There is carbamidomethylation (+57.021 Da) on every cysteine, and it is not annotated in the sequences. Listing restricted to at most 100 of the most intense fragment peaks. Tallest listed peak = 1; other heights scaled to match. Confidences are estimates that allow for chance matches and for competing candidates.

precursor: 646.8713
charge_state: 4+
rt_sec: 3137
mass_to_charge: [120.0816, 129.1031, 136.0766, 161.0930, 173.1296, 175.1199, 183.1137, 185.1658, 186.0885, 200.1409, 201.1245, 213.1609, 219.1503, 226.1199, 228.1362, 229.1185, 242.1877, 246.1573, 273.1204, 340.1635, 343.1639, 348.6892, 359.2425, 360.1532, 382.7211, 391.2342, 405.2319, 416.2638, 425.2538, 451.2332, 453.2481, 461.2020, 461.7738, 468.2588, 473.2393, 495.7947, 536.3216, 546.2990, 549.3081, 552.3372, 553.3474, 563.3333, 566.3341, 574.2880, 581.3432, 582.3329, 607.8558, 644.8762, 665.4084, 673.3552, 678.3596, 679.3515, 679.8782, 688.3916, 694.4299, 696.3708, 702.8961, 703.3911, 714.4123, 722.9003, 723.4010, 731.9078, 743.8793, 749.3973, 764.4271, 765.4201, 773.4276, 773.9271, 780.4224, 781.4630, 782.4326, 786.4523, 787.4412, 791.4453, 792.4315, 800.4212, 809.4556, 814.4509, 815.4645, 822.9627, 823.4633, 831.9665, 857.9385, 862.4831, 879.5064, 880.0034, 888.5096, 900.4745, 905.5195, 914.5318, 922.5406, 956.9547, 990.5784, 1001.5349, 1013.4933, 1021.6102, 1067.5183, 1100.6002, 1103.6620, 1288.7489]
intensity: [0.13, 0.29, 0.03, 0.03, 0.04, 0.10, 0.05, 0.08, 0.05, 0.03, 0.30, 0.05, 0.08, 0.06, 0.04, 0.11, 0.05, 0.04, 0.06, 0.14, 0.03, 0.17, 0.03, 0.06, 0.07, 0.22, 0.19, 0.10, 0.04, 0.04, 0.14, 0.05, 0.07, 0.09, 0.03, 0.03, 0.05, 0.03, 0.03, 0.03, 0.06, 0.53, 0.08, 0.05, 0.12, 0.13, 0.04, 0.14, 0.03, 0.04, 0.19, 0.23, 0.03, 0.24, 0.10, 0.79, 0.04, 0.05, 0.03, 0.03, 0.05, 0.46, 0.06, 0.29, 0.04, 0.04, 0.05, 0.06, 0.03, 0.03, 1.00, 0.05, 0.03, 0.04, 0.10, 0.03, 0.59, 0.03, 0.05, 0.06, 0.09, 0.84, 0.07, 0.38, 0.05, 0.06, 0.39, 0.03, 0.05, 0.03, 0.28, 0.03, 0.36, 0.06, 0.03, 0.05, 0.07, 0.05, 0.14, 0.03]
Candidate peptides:
1. DLKPQNILVTSSGQIKLADFGLAR 99%
Mods: none | Monoisotopic mass: 2583.4384 Da | Share of listed intensity explained: 81% | Bond coverage: 19 of 23 | Protein: Cyclin-dependent kinase 6 (CDK6, Q00534) | Position in protein: 145-168 | Order not fixed by the main ion series: D1-L2, K3-Q5, G13-Q14
Peak assignments:
- immonium F, 120.08
- y1, 175.12
- internal-LV-CO, 185.17
- internal-GQ, 186.09
- internal-NI-CO, 200.14
- a2, 201.12
- internal-LV, 213.16
- internal-PQ, 226.12
- internal-NI, 228.14
- b2, 229.12
- internal-LK, 242.19
- y2, 246.16
- internal-SGQ, 273.12
- internal-PQN, 340.16
- b6²⁺, 348.69
- y3, 359.24
- internal-SSGQ, 360.15
- b7²⁺, 405.23
- y4, 416.26
- internal-PQNI, 453.25
- b8²⁺, 461.77
- internal-KPQN, 468.26
- y9²⁺, 495.79
- y10²⁺, 552.34
- y5, 563.33
- internal-PQNIL, 566.33
- b5, 582.33
- y11-NH3²⁺, 607.86
- y12²⁺, 644.88
- y6, 678.36
- b6-NH3, 679.35
- y13-NH3²⁺, 679.88
- y13²⁺, 688.39
- b6, 696.37
- y14-H2O²⁺, 722.90
- y14-NH3²⁺, 723.40
- y14²⁺, 731.91
- y7, 749.40
- y15-H2O²⁺, 773.43
- y15-H2O²⁺ M+1, 773.93
- a7, 781.46
- y15²⁺, 782.43
- b7-H2O, 791.45
- b7-NH3, 792.43
- b7, 809.46
- y16-H2O²⁺, 822.96
- y16-H2O²⁺ M+1, 823.46
- y16²⁺, 831.97
- y8, 862.48
- y17-H2O²⁺, 879.51
- y17-NH3²⁺, 880.00
- y17²⁺, 888.51
- b8-NH3, 905.52
- b8, 922.54
- y9, 990.58
- b9, 1021.61
- y10, 1103.66
- y12, 1288.75

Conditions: The analysed material came from Homo sapiens. The enzyme used for digestion was trypsin. Fragmented using HCD.